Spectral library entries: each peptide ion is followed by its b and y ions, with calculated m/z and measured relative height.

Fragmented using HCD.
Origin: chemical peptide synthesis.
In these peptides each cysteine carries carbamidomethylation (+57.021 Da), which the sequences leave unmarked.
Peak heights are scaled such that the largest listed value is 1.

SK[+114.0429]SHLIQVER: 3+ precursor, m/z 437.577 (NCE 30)
#1 Mz 175.119 Int 0.350 y1
#2 Mz 202.119 Int 0.030 y3^2
#3 Mz 277.638 Int 0.080 b4^2
#4 Mz 304.162 Int 0.170 y2
#5 Mz 322.690 Int 0.040 y5^2
#6 Mz 334.180 Int 0.110 b5^2
#7 Mz 403.230 Int 0.390 y3
#8 Mz 447.761 Int 0.120 y7^2
#9 Mz 491.277 Int 0.470 y8^2
#10 Mz 531.289 Int 1.000 y4
#11 Mz 554.268 Int 0.230 b4
#12 Mz 612.346 Int 0.100 y9^2
#13 Mz 644.373 Int 0.650 y5
#14 Mz 667.352 Int 0.150 b5
#15 Mz 757.457 Int 0.360 y6
#16 Mz 780.436 Int 0.050 b6
#17 Mz 894.516 Int 0.070 y7
#18 Mz 981.548 Int 0.050 y8

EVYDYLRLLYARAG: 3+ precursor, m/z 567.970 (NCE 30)
#1 Mz 229.118 Int 0.118 b2
#2 Mz 374.215 Int 0.098 y4
#3 Mz 460.277 Int 0.118 y8^2
#4 Mz 516.819 Int 0.294 y9^2
#5 Mz 537.278 Int 0.412 y5
#6 Mz 598.351 Int 0.745 y10^2
#7 Mz 650.362 Int 0.078 y6
#8 Mz 655.864 Int 0.843 y11^2
#9 Mz 737.396 Int 1.000 y12^2
#10 Mz 763.446 Int 0.059 y7
#11 Mz 786.930 Int 0.039 y13^2

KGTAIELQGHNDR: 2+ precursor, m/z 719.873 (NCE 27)
#1 Mz 175.119 Int 0.481 y1
#2 Mz 186.124 Int 0.093 b2
#3 Mz 287.171 Int 0.093 b3
#4 Mz 290.146 Int 0.074 y2
#5 Mz 358.208 Int 0.204 b4
#6 Mz 404.189 Int 0.093 y3
#7 Mz 471.293 Int 0.296 b5
#8 Mz 541.248 Int 0.148 y4
#9 Mz 576.791 Int 0.093 y10^2
#10 Mz 598.269 Int 0.593 y5
#11 Mz 600.335 Int 0.167 b6
#12 Mz 627.315 Int 0.259 y11^2
#13 Mz 655.826 Int 0.648 y12^2
#14 Mz 713.419 Int 0.241 b7
#15 Mz 726.328 Int 0.519 y6
#16 Mz 839.412 Int 0.556 y7
#17 Mz 841.478 Int 0.204 b8
#18 Mz 898.499 Int 0.093 b9
#19 Mz 968.454 Int 1.000 y8
#20 Mz 1081.538 Int 0.426 y9
#21 Mz 1152.576 Int 0.185 y10
#22 Mz 1253.623 Int 0.093 y11
#23 Mz 1264.628 Int 0.370 b12
#24 Mz 1310.645 Int 0.278 y12

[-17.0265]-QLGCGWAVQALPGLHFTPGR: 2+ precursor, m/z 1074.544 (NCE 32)
#1 Mz 175.119 Int 0.060 y1
#2 Mz 329.193 Int 0.270 y3
#3 Mz 430.241 Int 0.160 y4
#4 Mz 442.175 Int 0.080 b4
#5 Mz 499.197 Int 0.270 b5
#6 Mz 577.309 Int 0.100 y5
#7 Mz 685.276 Int 0.440 b6
#8 Mz 696.891 Int 0.030 y13^2
#9 Mz 714.368 Int 0.200 y6
#10 Mz 756.313 Int 0.470 b7
#11 Mz 855.382 Int 0.140 b8
#12 Mz 884.474 Int 0.050 y8
#13 Mz 981.526 Int 1.000 y9
#14 Mz 1054.477 Int 0.140 b10
#15 Mz 1094.611 Int 0.230 y10
#16 Mz 1165.648 Int 0.270 y11
#17 Mz 1293.706 Int 0.280 y12
#18 Mz 1392.775 Int 0.170 y13
#19 Mz 1463.812 Int 0.160 y14

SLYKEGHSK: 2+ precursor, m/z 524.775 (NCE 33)
#1 Mz 147.113 Int 0.230 y1
#2 Mz 201.123 Int 0.420 b2
#3 Mz 234.145 Int 0.290 y2
#4 Mz 343.185 Int 0.070 y6^2
#5 Mz 364.187 Int 0.050 b3
#6 Mz 371.204 Int 0.120 y3
#7 Mz 408.206 Int 0.060 b7^2
#8 Mz 424.717 Int 0.540 y7^2
#9 Mz 428.225 Int 0.260 y4
#10 Mz 451.722 Int 0.060 b8^2
#11 Mz 481.259 Int 0.180 y8^2
#12 Mz 492.282 Int 0.020 b4
#13 Mz 557.268 Int 0.600 y5
#14 Mz 621.324 Int 0.070 b5
#15 Mz 678.346 Int 0.040 b6
#16 Mz 685.363 Int 0.690 y6
#17 Mz 815.405 Int 0.170 b7
#18 Mz 848.426 Int 1.000 y7
#19 Mz 902.437 Int 0.090 b8

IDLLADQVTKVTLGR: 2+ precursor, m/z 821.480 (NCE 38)
#1 Mz 175.119 Int 0.150 y1
#2 Mz 229.118 Int 0.970 b2
#3 Mz 232.140 Int 0.130 y2
#4 Mz 342.202 Int 1.000 b3
#5 Mz 345.224 Int 0.100 y3
#6 Mz 387.745 Int 0.010 y7^2
#7 Mz 437.279 Int 0.020 y8^2
#8 Mz 446.272 Int 0.390 y4
#9 Mz 455.286 Int 0.060 b4
#10 Mz 501.309 Int 0.050 y9^2
#11 Mz 526.324 Int 0.030 b5
#12 Mz 545.341 Int 0.290 y5
#13 Mz 558.822 Int 0.060 y10^2
#14 Mz 594.341 Int 0.130 y11^2
#15 Mz 641.350 Int 0.030 b6
#16 Mz 650.883 Int 0.100 y12^2
#17 Mz 673.436 Int 0.230 y6
#18 Mz 707.425 Int 0.060 y13^2
#19 Mz 764.938 Int 0.020 y14^2
#20 Mz 769.409 Int 0.020 b7
#21 Mz 774.483 Int 0.740 y7
#22 Mz 868.477 Int 0.020 b8
#23 Mz 873.552 Int 0.380 y8
#24 Mz 1001.610 Int 0.500 y9
#25 Mz 1116.637 Int 0.590 y10
#26 Mz 1187.674 Int 0.830 y11
#27 Mz 1300.758 Int 0.200 y12
#28 Mz 1413.842 Int 0.040 y13
#29 Mz 1528.869 Int 0.030 y14

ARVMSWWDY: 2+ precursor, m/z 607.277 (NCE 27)
#1 Mz 182.081 Int 0.590 y1
#2 Mz 228.146 Int 0.040 b2
#3 Mz 297.108 Int 0.670 y2
#4 Mz 327.214 Int 0.030 b3
#5 Mz 366.187 Int 0.030 b6^2
#6 Mz 458.254 Int 0.240 b4
#7 Mz 459.226 Int 0.040 b7^2
#8 Mz 483.187 Int 0.100 y3
#9 Mz 516.740 Int 0.030 b8^2
#10 Mz 545.286 Int 0.220 b5
#11 Mz 731.366 Int 1.000 b6
#12 Mz 917.445 Int 0.880 b7
#13 Mz 1032.472 Int 0.860 b8

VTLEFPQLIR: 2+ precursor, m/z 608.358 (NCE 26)
#1 Mz 175.119 Int 0.100 y1
#2 Mz 201.123 Int 0.400 b2
#3 Mz 288.203 Int 0.070 y2
#4 Mz 313.703 Int 0.050 y5^2
#5 Mz 314.207 Int 0.070 b3
#6 Mz 387.237 Int 0.090 y6^2
#7 Mz 401.287 Int 0.020 y3
#8 Mz 443.250 Int 0.210 b4
#9 Mz 508.300 Int 0.040 y8^2
#10 Mz 529.346 Int 0.030 y4
#11 Mz 590.318 Int 0.050 b5
#12 Mz 626.398 Int 1.000 y5
#13 Mz 773.467 Int 0.540 y6
#14 Mz 902.509 Int 0.320 y7
#15 Mz 1015.594 Int 0.200 y8